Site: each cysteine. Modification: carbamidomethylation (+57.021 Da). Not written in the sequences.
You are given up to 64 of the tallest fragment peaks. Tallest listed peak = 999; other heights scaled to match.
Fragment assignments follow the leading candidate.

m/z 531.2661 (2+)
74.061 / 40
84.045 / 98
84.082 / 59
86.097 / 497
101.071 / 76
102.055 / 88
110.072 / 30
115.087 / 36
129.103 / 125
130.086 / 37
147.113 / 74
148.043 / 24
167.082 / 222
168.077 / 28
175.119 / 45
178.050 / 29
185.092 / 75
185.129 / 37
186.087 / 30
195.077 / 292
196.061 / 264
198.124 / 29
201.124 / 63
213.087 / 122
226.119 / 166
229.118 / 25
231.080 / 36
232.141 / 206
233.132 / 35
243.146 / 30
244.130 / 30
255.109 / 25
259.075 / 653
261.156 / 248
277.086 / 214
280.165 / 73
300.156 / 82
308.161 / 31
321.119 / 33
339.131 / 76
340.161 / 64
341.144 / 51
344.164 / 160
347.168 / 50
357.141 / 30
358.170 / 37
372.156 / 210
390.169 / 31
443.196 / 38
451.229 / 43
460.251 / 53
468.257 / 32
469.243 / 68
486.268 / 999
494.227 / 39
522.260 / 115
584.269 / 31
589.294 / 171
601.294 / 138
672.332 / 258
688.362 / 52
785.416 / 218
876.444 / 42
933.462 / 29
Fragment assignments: 175.119 y1 +R; 232.141 y2 +G; 347.168 y3 +D; 460.251 y4 +I; 589.294 y5 +E; 688.362 y6 +V; 876.444 y8 +ST; 933.462 y9 +G; 186.087 b2 +QG; 168.077 b2-H2O; 255.109 b3-H2O; 357.141 b4-NH3; 584.269 b6-H2O; 101.071 a1; 522.260 precursor-H2O(2+); 74.061 immonium T; 84.045 immonium E-H2O; 86.097 immonium L/I; 102.055 immonium E
Ranked matches: {"QGSTVEIDGR": "99%"}
Calculated mass: 1060.5149 Da | Mass error: +2.6 ppm | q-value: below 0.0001 | Protein: propionyl-CoA carboxylase (Pden_3684, A1B8A7) | Protein positions: 538-547 | Neutral mass: 1060.518 Da | Order not fixed by the main ion series: S3-T4
Probably mixed in: EM(+15.99)IADPQNK (2+, m/z 531.25): 147.113 y1; 261.156 y2; 277.086 b2; 390.169 b3; 486.268 y4; 601.294 y5; 672.332 y6; 785.416 y7

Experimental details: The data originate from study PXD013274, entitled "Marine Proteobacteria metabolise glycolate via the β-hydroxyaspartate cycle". Sample species: Paracoccus denitrificans PD1222. The sample: strain: PD1222; material: cells; time: mid-exponential phase; extract: SDS lysate, tryptic peptides (SP3). The proteins underwent trypsin digestion. Source instrument: Q Exactive.